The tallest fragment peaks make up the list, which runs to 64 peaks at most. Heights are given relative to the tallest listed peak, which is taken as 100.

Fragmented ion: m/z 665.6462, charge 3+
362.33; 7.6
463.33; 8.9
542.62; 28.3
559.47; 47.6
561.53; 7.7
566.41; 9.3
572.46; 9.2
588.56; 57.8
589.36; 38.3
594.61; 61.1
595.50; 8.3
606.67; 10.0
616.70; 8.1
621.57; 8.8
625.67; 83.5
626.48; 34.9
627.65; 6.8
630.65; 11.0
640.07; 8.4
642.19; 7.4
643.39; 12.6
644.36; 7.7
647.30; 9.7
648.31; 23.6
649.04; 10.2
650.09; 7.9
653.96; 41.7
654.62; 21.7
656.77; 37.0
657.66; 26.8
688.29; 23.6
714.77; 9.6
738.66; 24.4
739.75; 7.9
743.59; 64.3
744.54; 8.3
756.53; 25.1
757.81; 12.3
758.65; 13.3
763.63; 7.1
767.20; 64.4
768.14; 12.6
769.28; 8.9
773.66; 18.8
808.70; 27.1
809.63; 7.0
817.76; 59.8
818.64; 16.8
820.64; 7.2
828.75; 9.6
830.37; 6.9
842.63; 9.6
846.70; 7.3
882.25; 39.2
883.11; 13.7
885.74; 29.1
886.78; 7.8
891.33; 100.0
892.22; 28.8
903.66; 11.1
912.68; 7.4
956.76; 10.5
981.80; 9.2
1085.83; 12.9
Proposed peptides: {"DVFTGTYKPSADFNGGYR": 0.99}
Modifications: none; Molecular formula: C90H127N23O29; Precursor mass error: -0.1 ppm; Intensity explained: 30%; Protein's organism: Selaginella moellendorffii; Measured neutral mass: 1993.917 Da; Order not shown by the fragments: D1-V2, P9-D12, N14-R18
Explained peaks:
y16++ 891.33
y14++ 767.20
y16+++ 594.61
y15++ 817.76
y10++ 542.62
y13++ 738.66
y12++ 688.29
y11++ 606.67
y5 566.41
b4 463.33
b3 362.33
b8 912.68
b12++ 642.19

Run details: Sample species: Selaginella moellendorffii. Sample conditions: run type: fraction series; material: green tissue; extract: native protein extract, size exclusion chromatography; fraction: SEC fraction 05. The protease used was trypsin. Instrument of acquisition: Orbitrap Fusion Lumos. Fragment tolerance: 0.5 m/z.